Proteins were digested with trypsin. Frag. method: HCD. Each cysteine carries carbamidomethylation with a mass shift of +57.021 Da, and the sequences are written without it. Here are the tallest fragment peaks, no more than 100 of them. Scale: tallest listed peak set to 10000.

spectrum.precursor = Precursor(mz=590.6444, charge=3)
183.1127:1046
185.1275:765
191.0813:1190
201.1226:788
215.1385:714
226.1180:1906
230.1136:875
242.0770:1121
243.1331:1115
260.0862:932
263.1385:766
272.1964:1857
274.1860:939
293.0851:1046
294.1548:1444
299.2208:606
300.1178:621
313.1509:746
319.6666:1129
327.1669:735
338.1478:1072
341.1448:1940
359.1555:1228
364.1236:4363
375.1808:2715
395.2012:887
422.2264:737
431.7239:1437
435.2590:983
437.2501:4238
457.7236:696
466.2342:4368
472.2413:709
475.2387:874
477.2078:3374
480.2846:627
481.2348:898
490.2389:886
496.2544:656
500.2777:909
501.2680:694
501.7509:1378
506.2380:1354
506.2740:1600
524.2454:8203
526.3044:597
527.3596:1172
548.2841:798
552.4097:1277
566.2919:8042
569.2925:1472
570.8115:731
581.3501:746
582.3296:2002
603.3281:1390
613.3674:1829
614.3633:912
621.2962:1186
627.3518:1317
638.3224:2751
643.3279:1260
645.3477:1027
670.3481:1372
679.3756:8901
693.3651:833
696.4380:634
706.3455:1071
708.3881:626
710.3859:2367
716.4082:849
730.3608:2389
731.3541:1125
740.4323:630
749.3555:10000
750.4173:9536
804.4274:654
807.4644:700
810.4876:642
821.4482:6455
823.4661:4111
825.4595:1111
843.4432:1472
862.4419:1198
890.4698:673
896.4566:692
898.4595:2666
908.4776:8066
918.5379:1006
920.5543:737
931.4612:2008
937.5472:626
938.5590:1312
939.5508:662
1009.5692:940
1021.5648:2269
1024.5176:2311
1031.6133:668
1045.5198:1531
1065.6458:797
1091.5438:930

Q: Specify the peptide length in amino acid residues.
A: 15 residues long.

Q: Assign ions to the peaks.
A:
274.1860  y2
437.2501  y3
566.2919  y4
679.3756  y5
750.4173  y6
821.4482  y7
908.4776  y8
1021.5648  y9
294.1548  b2
395.2012  b3
524.2454  b4
621.2962  b5
749.3555  b6
375.1808  b6++
862.4419  b7
431.7239  b7++
475.2387  b8++
1091.5438  b10
548.2841  y4-H2O
804.4274  y7-NH3
890.4698  y8-H2O
506.2380  b4-H2O
931.4612  b8-H2O
466.2342  b8-H2O++
501.7509  b9-H2O++
183.1127  int LS-H2O
185.1275  int AL
201.1226  int LS
215.1385  int LE-CO
226.1180  int PQ
230.1136  int SAA
243.1331  int LE
263.1385  int YV

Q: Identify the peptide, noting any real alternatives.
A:
1. (+43.01)-IHTEPQLSAALEYVR (99%)

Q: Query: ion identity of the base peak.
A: mz=749.3555; ion=b6; description=the first 6 residues (IHTEPQ), charge 1+